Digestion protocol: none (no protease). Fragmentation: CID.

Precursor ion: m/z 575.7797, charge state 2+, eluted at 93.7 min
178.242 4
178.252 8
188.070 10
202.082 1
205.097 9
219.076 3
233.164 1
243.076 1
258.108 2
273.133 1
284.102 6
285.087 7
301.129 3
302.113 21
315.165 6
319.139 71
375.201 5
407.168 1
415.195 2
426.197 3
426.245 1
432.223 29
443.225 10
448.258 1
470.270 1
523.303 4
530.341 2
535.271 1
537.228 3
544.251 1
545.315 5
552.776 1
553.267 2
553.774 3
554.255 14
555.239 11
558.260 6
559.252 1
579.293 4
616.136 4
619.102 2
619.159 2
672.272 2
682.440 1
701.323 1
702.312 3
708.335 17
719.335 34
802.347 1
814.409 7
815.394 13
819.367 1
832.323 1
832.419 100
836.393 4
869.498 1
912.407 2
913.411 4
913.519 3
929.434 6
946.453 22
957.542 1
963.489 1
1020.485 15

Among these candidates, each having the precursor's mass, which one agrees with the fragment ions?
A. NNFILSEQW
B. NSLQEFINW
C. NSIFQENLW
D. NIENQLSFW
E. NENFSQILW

NSLQEFINW, choice B.

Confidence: 99%
Fragment annotation: 205.097 y1, 319.139 y2, 432.223 y3, 579.293 y4, 708.335 y5, 836.393 y6, 202.082 b2, 315.165 b3, 443.225 b4, 719.335 b6, 832.419 b7, 946.453 b8, 301.129 y2-H2O, 302.113 y2-NH3, 415.195 y3-NH3, 819.367 y6-NH3, 426.197 b4-NH3, 554.255 b5-H2O, 555.239 b5-NH3, 701.323 b6-H2O, 702.312 b6-NH3, 814.409 b7-H2O, 815.394 b7-NH3, 929.434 b8-NH3, 258.108 int. QE, 375.201 int. FIN